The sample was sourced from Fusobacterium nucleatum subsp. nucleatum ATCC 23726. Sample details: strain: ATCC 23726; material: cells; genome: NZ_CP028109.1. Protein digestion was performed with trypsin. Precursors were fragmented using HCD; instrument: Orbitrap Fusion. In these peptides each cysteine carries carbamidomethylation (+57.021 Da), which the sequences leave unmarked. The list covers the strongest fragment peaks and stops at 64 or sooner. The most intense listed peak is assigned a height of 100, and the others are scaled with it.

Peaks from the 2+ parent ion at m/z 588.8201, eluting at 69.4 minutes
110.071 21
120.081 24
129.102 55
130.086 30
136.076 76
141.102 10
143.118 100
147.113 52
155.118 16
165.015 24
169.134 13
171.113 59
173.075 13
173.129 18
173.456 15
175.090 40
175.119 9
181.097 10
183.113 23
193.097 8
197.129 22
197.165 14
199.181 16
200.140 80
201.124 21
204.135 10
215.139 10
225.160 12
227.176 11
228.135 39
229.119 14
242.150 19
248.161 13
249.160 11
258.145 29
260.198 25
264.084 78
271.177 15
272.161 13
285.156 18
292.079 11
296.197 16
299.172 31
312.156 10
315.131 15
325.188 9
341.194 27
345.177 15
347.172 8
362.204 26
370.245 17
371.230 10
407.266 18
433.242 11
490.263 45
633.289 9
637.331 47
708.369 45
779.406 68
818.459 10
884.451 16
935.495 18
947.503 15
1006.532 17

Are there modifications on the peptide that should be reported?
No, nothing to report.

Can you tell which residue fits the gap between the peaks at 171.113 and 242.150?
Gap of 71.037 observed, consistent with residue mass 71.037 for alanine (A).

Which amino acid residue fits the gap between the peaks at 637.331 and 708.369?
The gap is 71.038, which matches alanine (A), residue mass 71.037.

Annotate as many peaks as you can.
y1 +K (147.11); y2 +T (248.16); y3 +N (362.20); y4 +A (433.24); y5 +G (490.26); y6 +F (637.33); y7 +A (708.37); y8 +A (779.41); y10 +GV (935.50); y11 +A (1006.53); b2 +GI (171.11); b3 +A (242.15); b4 +G (299.17); y1-H2O (129.10); y1-NH3 (130.09); y3-NH3 (345.18); a2 (143.12); a4 (271.18); int AGV (228.14); int AAFG (347.17); F immonium (120.08)

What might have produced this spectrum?
GIAGVAAFGANTK (0.99)

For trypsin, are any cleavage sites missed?
It has none.

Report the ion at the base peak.
The ion at m/z 143.118 is a2, corresponding to the first 2 residues (GI), charge 1+, minus CO.

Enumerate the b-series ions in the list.
b2, b3 and b4.